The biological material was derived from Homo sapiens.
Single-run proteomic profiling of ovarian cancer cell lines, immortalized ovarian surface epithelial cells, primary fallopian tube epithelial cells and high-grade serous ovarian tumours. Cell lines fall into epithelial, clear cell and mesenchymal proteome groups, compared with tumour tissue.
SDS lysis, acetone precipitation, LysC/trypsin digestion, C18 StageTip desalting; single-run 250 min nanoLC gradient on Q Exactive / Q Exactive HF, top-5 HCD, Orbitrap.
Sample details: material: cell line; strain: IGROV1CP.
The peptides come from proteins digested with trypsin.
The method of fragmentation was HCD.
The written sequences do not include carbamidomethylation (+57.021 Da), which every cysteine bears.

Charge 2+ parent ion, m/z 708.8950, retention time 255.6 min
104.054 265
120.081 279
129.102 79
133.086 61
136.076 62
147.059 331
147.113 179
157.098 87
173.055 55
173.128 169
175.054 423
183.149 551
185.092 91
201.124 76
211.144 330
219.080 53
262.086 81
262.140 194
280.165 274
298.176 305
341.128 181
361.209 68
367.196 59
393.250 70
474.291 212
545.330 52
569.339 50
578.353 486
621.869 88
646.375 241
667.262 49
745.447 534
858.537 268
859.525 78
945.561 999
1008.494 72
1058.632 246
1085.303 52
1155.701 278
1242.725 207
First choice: (+43.01)-MSPLSIVTALVDK (confidence 99%)
Mods: carbamylation on the N-terminus; Matched intensity: 86%; Protein match: Acyl-coenzyme A thioesterase 9, mitochondrial (ACOT9, Q9Y305); Species: Homo sapiens; Measured neutral mass: 1415.775 Da
What each peak is: 104.054 [immonium M], 129.102 [y1-H2O], 147.059 [a1], 147.113 [y1], 157.098 [SP-CO internal], 173.128 [LS-CO internal], 175.054 [b1], 183.149 [PL-CO internal], 185.092 [SP internal], 201.124 [LS internal], 211.144 [PL internal], 262.086 [b2], 262.140 [y2], 280.165 [SPL-H2O internal], 298.176 [SPL internal], 341.128 [b3-H2O], 361.209 [y3], 474.291 [y4], 545.330 [y5], 578.353 [y11 2+], 621.869 [y12 2+], 646.375 [y6], 745.447 [y7], 858.537 [y8], 945.561 [y9], 1155.701 [y11], 1242.725 [y12]